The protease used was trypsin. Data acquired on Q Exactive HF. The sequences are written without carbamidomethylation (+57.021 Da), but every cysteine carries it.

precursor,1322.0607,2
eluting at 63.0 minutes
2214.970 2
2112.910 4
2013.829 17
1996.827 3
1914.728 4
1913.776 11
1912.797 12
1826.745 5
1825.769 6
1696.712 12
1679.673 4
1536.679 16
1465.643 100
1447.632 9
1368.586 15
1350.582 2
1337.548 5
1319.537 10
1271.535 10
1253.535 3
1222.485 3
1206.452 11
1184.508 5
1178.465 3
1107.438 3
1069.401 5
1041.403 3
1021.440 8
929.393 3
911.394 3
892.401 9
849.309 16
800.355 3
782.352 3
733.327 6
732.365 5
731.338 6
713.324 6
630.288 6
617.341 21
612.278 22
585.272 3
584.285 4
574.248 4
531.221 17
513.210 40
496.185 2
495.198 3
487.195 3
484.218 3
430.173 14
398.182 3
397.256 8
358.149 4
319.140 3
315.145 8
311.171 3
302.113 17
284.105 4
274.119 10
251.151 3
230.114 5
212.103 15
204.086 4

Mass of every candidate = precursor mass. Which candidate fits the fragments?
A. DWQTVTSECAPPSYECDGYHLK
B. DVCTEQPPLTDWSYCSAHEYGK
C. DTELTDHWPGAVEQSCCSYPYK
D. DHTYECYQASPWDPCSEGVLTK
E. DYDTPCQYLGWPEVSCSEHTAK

The answer is A, DWQTVTSECAPPSYECDGYHLK. Number of matched b and y ions: 23 for A, 0 for B, 2 for C, 0 for D and 0 for E.

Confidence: almost certain, 99%
Matched peaks: 212.103 = internal QT-H2O, 230.114 = internal QT, 251.151 = internal HL, 274.119 = a2, 284.105 = b2-H2O, 302.113 = b2, 315.145 = internal WQ, 358.149 = internal GYH, 397.256 = y3, 430.173 = b3, 513.210 = b4-H2O, 531.221 = b4, 574.248 = internal PPSYE, 612.278 = b5-H2O, 617.341 = y5, 630.288 = b5, 713.324 = b6-H2O, 731.338 = b6, 732.365 = y6, 733.327 = y12++, 800.355 = b7-H2O, 892.401 = y7, 929.393 = b8-H2O, 1021.440 = y8, 1107.438 = b9, 1178.465 = b10, 1184.508 = y9, 1253.535 = y10-H2O, 1271.535 = y10, 1350.582 = y11-H2O, 1368.586 = y11, 1447.632 = y12-H2O, 1465.643 = y12, 1536.679 = y13, 1679.673 = y14-NH3, 1696.712 = y14, 1825.769 = y15, 1912.797 = y16, 1996.827 = y17-NH3, 2013.829 = y17, 2112.910 = y18